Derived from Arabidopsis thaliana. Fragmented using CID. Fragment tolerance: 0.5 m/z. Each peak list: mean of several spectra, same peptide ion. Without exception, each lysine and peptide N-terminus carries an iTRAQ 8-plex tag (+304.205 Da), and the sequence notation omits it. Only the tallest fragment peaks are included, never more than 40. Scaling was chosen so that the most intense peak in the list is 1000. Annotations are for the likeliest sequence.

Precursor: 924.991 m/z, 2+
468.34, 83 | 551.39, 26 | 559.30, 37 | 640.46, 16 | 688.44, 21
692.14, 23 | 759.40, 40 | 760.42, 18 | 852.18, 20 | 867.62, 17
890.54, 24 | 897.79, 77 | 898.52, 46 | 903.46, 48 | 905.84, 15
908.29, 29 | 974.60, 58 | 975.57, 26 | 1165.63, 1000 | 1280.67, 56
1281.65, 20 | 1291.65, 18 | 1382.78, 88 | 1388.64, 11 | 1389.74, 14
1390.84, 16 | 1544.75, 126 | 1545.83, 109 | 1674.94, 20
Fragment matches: {"559.30": "y5", "688.44": "y6 +E", "759.40": "y7 +A", "1165.63": "y11", "1280.67": "y12 +D", "468.34": "b1 +Y", "1389.74": "b10", "1674.94": "b13 +TAI", "551.39": "b2-H2O", "1544.75": "b12-NH3", "760.42": "y7 M+1", "1281.65": "y12 M+1", "1545.83": "b12-NH3 M+1"}
Likeliest peptide: YTDPTAHAEVTAIR [confident]
Theoretical neutral mass: 1847.9684 Da | Species: Arabidopsis thaliana